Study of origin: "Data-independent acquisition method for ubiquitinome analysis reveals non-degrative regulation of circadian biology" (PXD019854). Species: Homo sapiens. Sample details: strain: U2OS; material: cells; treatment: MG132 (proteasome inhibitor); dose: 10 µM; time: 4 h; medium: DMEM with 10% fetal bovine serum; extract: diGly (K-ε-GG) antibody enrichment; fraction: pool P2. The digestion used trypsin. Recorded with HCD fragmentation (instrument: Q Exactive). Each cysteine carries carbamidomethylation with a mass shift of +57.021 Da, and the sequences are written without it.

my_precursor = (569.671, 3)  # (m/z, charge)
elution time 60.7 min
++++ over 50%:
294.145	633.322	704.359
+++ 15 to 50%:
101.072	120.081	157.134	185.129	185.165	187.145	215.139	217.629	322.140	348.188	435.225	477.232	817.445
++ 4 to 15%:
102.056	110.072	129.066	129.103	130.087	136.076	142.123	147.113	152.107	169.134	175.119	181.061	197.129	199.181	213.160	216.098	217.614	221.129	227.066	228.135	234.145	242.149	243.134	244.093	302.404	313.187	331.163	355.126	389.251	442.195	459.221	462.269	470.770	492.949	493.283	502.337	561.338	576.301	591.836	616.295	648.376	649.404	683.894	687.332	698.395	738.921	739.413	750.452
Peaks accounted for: 101.072 imm. Q; 102.056 imm. E; 110.072 imm. H; 175.119 y1; 185.165 a2; 213.160 b2; 462.269 y4; 470.770 y7(2+); 561.338 y5; 591.836 y9(2+); 648.376 y10(2+); 683.894 y11(2+); 698.395 y6; 738.921 y12-H2O(2+); 739.413 y12-NH3(2+)
First choice: LVQALLEK[GG]HVSSLR
Reliability: strong
Formula: C75H131N23O22 | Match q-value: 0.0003 | Observed mass: 1705.991 Da